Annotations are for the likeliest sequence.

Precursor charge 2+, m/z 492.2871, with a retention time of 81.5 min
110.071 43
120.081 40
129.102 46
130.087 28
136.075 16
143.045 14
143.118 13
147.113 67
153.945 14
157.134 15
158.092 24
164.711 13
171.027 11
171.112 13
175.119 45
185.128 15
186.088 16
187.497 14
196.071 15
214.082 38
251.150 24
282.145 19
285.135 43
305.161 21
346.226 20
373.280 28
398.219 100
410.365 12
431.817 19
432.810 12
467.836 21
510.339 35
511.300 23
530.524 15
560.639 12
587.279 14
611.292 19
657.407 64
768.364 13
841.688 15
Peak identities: 147.113 y1 +K, 373.280 y3 +LL, 510.339 y4 +H, 657.407 y5 +F, 143.045 b1 +(fo)-N, 214.082 b2 +A, 611.292 b5 +IFH, 129.102 y1-H2O, 130.087 y1-NH3, 196.071 b2-H2O, 186.088 a2, 398.219 int. IFH, 511.300 int. IFHL, 110.071 immonium H, 120.081 immonium F
Proposed sequence: (fo)-NAIFHLLK, probability 0.80
Observed mass: 982.560 Da

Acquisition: Species sampled: Homo sapiens. The sample: strain: VCaP; material: prostate cancer cell line. Digested with trypsin. Spectra from Q Exactive Plus, fragmentation method HCD.